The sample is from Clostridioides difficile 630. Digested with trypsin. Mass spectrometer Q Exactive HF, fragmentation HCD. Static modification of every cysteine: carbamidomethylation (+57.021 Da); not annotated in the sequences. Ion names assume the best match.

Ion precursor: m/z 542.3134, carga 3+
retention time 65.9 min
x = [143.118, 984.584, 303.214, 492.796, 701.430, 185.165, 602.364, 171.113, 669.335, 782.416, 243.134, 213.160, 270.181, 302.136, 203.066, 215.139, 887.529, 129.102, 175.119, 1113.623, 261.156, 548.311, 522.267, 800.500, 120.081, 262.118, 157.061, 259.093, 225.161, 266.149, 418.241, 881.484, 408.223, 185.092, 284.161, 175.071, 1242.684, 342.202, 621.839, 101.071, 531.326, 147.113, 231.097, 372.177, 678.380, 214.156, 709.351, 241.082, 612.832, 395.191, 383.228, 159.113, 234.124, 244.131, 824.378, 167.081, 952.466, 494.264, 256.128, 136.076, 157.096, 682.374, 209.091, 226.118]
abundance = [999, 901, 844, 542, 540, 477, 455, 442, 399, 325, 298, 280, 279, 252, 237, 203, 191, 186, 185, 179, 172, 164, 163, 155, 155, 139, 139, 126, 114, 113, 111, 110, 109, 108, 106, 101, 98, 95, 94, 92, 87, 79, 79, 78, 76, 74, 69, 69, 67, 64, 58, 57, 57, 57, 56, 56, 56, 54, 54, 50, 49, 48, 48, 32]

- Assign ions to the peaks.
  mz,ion
175.119,y1 +R
303.214,y2 +K
418.241,y3 +D
531.326,y4 +I
602.364,y5 +A
701.430,y6 +V
800.500,y7 +V
887.529,y8 +S
984.584,y9 +P
492.796,y9²⁺
1113.623,y10 +E
621.839,y11²⁺ +E
678.380,y12²⁺ +L
171.113,b2 +GI
270.181,b3 +V
548.311,y10-H2O²⁺
612.832,y11-H2O²⁺
143.118,a2
157.096,int. PS-CO
167.081,int. PS-H2O
185.092,int. PS
185.165,int. IV-CO
213.160,int. IV
215.139,int. LE-CO
231.097,int. EE-CO
241.082,int. EE-H2O
243.134,int. LE
244.131,int. DK
259.093,int. EE
266.149,int. PSV-H2O
284.161,int. PSV
342.202,int. VLE
372.177,int. LEE
383.228,int. PSVV

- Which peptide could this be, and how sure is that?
  GIVLEEPSVVAIDKR (prob. 0.99)

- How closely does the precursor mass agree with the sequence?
  Theory gives m/z 542.3138; the error is then -0.7 ppm.